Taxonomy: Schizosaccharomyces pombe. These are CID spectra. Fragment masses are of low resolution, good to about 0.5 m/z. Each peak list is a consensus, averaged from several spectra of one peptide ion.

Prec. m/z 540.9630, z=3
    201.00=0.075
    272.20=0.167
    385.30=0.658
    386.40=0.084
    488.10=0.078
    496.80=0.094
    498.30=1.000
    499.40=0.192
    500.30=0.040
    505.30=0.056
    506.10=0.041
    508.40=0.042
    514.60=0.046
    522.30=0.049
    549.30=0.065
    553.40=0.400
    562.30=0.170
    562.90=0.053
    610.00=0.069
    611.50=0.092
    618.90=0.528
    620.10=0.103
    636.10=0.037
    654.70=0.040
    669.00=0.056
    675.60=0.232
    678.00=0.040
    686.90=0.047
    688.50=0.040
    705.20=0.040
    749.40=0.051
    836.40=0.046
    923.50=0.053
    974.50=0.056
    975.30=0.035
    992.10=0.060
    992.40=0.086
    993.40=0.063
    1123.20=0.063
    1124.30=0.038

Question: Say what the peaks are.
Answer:
272.20	y2 +PR
385.30	y3 +L
498.30	y4 +L
611.50	y5 +I
686.90	y12^2
549.30	b4
836.40	b7 +SSL
923.50	b8 +S
562.30	b10^2 +SI
618.90	b11^2 +L
675.60	b12^2 +L
678.00	y12-18^2
992.40	b9-18
496.80	b9-18^2
553.40	b10-18^2
610.00	b11-18^2
386.40	y3+i
499.40	y4+i
993.40	b9-18+i

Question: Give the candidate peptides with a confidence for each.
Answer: {"TFNWSSLSSILLPR": 0.99}

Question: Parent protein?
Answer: Putative aminopeptidase C13A11.05 (SPAC13A11.05, Q09735), residues 10 to 23.